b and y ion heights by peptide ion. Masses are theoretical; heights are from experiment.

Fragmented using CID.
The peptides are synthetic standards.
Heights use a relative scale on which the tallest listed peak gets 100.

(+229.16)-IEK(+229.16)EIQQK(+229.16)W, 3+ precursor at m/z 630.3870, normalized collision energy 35
343.254	7	b1
415.281	6	b3²⁺
466.282	17	y5²⁺
472.297	12	b2
479.802	62	b4²⁺
536.344	41	b5²⁺
562.355	100	y2
600.374	24	b6²⁺
664.403	23	b7²⁺
690.414	15	y3
709.432	26	y7²⁺
773.953	32	y8²⁺
818.472	19	y4
829.555	3	b3
843.032	3	b8²⁺
931.556	14	y5
958.597	3	b4
1060.599	4	y6
1071.681	4	b5
1199.740	3	b6
1327.799	1	b7

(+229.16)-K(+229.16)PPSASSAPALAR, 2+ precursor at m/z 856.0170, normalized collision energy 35
527.330	4	y5
557.337	2	b7²⁺
562.807	3	y12²⁺
587.428	73	b1
592.856	4	b8²⁺
598.367	3	y6
641.382	1	b9²⁺
676.901	10	b10²⁺
684.481	1	b2
685.399	2	y7
733.443	5	b11²⁺
768.961	4	b12²⁺
772.431	2	y8
843.468	1	y9
930.500	3	y10
939.603	1	b5
1027.553	4	y11
1113.667	1	b7
1124.606	100	y12
1184.704	5	b8
1536.915	3	b12

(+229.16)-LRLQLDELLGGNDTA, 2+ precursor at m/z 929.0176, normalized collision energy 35
343.254	3	b1
477.194	1	y5
499.355	2	b2
534.215	2	y6
549.329	6	b7²⁺
605.871	14	b8²⁺
612.439	3	b3
647.299	5	y7
662.414	14	b9²⁺
690.924	8	b10²⁺
719.435	7	b11²⁺
740.498	6	b4
757.894	5	y14²⁺
760.384	3	y8
776.456	11	b12²⁺
833.970	100	b13²⁺
853.582	8	b5
884.494	65	b14²⁺
889.426	9	y9
968.609	31	b6
1004.453	1	y10
1097.652	11	b7
1210.736	12	b8
1323.820	18	b9
1380.841	5	b10
1437.863	3	b11
1514.781	4	y14
1551.906	1	b12

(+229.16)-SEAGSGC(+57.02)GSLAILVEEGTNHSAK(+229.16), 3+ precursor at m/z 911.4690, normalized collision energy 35
267.676	3	y3²⁺
317.202	9	b1
336.206	5	y4²⁺
376.276	92	y1
393.227	2	y5²⁺
443.751	9	y6²⁺
446.245	23	b2
447.313	49	y2
472.262	28	y7²⁺
517.282	25	b3
534.345	55	y3
536.783	15	y8²⁺
574.303	25	b4
601.304	32	y9²⁺
650.838	25	y10²⁺
661.335	28	b5
671.404	49	y4
707.380	43	y11²⁺
718.357	26	b6
763.922	28	y12²⁺
785.447	54	y5
799.441	28	y13²⁺
855.983	38	y14²⁺
878.388	100	b7
886.494	92	y6
899.499	29	y15²⁺
928.010	22	y16²⁺
935.409	31	b8
943.516	69	y7
1008.025	14	y17²⁺
1022.441	32	b9
1036.536	17	y18²⁺
1072.558	32	y8
1080.052	14	y19²⁺
1100.031	62	b20²⁺
1108.563	18	y20²⁺
1135.525	65	b10
1144.081	34	y21²⁺
1179.066	28	b22²⁺
1201.601	48	y9
1206.562	58	b11
1208.602	22	y22²⁺
1300.669	49	y10
1319.646	54	b12
1413.754	31	y11
1432.730	26	b13
1526.838	3	y12
1531.799	14	b14
1597.875	5	y13
1660.841	12	b15
1710.959	2	y14
1789.884	11	b16
1846.905	5	b17

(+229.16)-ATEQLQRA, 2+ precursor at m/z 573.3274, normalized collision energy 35
244.153	1	y4²⁺
246.156	6	y2
301.207	27	b1
308.182	2	y5²⁺
374.215	13	y3
402.255	16	b2
423.227	2	y7²⁺
487.299	21	y4
528.804	100	b7²⁺
531.298	83	b3
615.357	63	y5
659.356	87	b4
744.400	24	y6
772.440	69	b5
845.448	51	y7
900.499	41	b6

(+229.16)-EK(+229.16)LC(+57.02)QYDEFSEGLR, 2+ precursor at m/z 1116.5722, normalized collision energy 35
345.224	5	y3
359.213	2	b1
561.299	5	y5
698.371	11	b7²⁺
702.298	2	y11²⁺
708.367	27	y6
716.471	17	b2
758.840	4	y12²⁺
762.892	8	b8²⁺
829.555	11	b3
837.410	82	y7
879.942	5	b10²⁺
937.469	27	y13²⁺
944.464	30	b11²⁺
952.437	6	y8
972.974	8	b12²⁺
989.585	3	b4
1029.516	24	b13²⁺
1117.644	3	b5
1243.559	6	y10
1280.707	6	b6
1395.734	100	b7
1403.590	18	y11
1516.674	6	y12
1524.777	14	b8
1671.845	9	b9
1758.877	4	b10
1873.932	2	y13
1887.920	14	b11
1944.941	2	b12

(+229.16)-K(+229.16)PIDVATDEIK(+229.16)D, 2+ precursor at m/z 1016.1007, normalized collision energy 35
491.303	6	y2
560.308	2	y8²⁺
587.428	44	b1
604.387	8	y3
649.890	4	b8²⁺
674.364	1	y10²⁺
684.481	2	b2
714.411	7	b9²⁺
733.429	27	y4
770.953	5	b10²⁺
797.565	5	b3
848.456	5	y5
912.592	63	b4
949.504	100	y6
1020.541	1	y7
1082.697	4	b6
1119.609	47	y8
1183.745	3	b7
1234.636	5	y9
1298.772	29	b8
1347.720	1	y10
1427.815	8	b9
1444.773	52	y11
1540.899	7	b10

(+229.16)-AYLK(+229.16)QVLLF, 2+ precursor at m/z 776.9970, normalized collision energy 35
301.207	2	b1
464.271	3	b2
467.810	5	b4²⁺
531.839	24	b5²⁺
577.355	3	b3
581.373	45	b6²⁺
637.915	100	b7²⁺
694.458	91	b8²⁺
934.613	2	b4
976.639	4	y6
1062.671	2	b5
1089.723	3	y7
1161.740	2	b6
1252.787	4	y8
1274.824	1	b7

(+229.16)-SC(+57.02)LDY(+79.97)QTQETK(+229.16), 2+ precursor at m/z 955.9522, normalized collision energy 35
317.202	5	b1
376.276	16	y1
477.323	34	y2
590.317	10	b3
606.366	16	y3
705.344	100	b4
717.839	1	y9²⁺
734.425	11	y4
835.472	19	y5
948.374	8	b5
963.531	4	y6
1076.432	13	b6
1177.480	2	b7
1206.561	59	y7
1305.538	9	b8
1321.587	13	y8
1434.581	27	b9
1535.629	3	b10
1594.702	3	y10